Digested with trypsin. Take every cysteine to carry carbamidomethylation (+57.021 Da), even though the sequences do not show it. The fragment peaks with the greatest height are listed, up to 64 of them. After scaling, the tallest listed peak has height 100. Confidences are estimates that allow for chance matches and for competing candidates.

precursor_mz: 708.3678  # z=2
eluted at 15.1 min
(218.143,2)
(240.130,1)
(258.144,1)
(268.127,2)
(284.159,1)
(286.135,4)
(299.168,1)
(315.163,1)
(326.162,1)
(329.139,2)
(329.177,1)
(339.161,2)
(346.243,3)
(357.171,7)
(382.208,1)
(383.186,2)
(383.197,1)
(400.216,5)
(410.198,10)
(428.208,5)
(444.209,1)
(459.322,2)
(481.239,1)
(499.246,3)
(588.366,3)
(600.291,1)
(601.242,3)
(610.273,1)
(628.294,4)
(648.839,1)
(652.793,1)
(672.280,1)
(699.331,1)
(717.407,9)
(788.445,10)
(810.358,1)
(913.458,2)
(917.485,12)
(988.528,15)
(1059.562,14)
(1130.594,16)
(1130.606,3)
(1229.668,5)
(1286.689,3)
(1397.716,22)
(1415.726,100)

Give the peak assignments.
258.14 a3, 268.13 b3-H2O, 286.14 b3, 299.17 internal GVAA, 329.18 a4, 339.16 b4-H2O, 346.24 y3, 357.17 b4, 400.22 a5, 410.20 b5-H2O, 428.21 b5, 459.32 y4, 481.24 b6-H2O, 499.25 b6, 588.37 y5, 600.29 a7, 610.27 b7-H2O, 628.29 b7, 699.33 b8, 717.41 y6, 788.45 y7, 810.36 b9-H2O, 917.49 y8, 988.53 y9, 1059.56 y10, 1130.61 y11, 1229.67 y12, 1286.69 y13, 1415.73 p

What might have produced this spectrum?
EGVAAAEAEEIKAK
Confidence: 99%

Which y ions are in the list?
y3, y4, y5, y6, y7, y8, y9, y10, y11, y12 and y13.